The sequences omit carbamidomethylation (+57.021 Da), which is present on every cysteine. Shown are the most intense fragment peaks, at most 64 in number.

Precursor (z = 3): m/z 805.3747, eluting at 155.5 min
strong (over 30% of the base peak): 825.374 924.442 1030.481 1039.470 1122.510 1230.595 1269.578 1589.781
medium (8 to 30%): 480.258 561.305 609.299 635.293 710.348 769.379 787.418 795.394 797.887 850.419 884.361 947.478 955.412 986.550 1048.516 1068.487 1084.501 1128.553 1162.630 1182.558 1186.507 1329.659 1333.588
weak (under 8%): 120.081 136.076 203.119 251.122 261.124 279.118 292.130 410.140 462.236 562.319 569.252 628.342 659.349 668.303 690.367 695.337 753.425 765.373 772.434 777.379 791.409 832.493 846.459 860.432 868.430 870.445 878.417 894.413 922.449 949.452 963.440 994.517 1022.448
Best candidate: YQEEFQPYVTVCTHAVWEK
Match confidence: 0.90
Next best: none close
Elemental formula: C111H156N26O33S; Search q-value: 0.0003; From protein: Importin-alpha re-exporter, putative (BN1205_056990, A0A125YW03); Residues: 332-350; Neutral mass: 2413.102 Da; Order taken from the database: Y1-Q2, E3-Q6, P7-Y8, T10-V11, T13-A15, W17-K19
Marked peaks:
m/z 1230.595: y10
m/z 1589.781: y13
m/z 924.442: y15-NH3++
m/z 1030.481: y8
m/z 1329.659: y11
m/z 795.394: y13++
m/z 561.305: y4
m/z 850.419: y14-H2O++
m/z 136.076: immonium Y
m/z 870.445: y7
m/z 462.236: y3
m/z 120.081: immonium F
m/z 292.130: b2
Probable co-eluting peptide: FMFM(ox)DVDTETGFR [z=2] - b2 279.118, y4 480.258, y5 609.299, y6 710.348, y7 825.374, y9 1039.470, y10 1186.507

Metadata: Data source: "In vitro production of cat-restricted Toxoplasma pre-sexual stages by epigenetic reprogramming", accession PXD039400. Species listed for the study: Homo sapiens and Toxoplasma gondii RH. Sample details: strain: RH AP2XII-1 mAID / AP2XI-2 mAID; material: infected human foreskin fibroblast cells; genotype: AP2XII-1 and AP2XI-2 conditional double knockdown (auxin-inducible degron); treatment: indole-3-acetic acid (AP2 depletion); time: 48 h; medium: DMEM with 10% fetal bovine serum. The peptides come from proteins digested with trypsin. Spectra from Q Exactive HF.